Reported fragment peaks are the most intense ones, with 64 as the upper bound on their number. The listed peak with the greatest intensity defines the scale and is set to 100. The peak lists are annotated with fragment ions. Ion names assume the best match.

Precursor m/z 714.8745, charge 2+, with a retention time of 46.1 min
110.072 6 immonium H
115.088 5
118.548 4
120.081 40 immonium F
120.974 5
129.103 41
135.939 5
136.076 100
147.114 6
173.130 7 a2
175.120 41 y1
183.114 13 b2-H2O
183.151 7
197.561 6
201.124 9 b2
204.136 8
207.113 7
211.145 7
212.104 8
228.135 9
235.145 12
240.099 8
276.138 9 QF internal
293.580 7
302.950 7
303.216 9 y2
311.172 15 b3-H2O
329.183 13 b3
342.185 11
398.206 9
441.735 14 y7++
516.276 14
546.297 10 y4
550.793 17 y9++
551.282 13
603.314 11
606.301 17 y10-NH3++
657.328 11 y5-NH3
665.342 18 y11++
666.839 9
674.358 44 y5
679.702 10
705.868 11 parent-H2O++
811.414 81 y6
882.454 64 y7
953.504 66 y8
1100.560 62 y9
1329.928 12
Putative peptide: VTQFAAHQENKR [firm, 99%]
Mods: none
Calculated monoisotopic mass: 1427.7270 Da
Precursor mass error: +5.2 ppm
Explained intensity: 63%
Backbone bonds with an ion: 10 of 11
Protein's organism: Homo sapiens
Residues the ladder does not order: E9-N10

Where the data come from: The sample analysed here came from Homo sapiens. Fragmentation | HCD.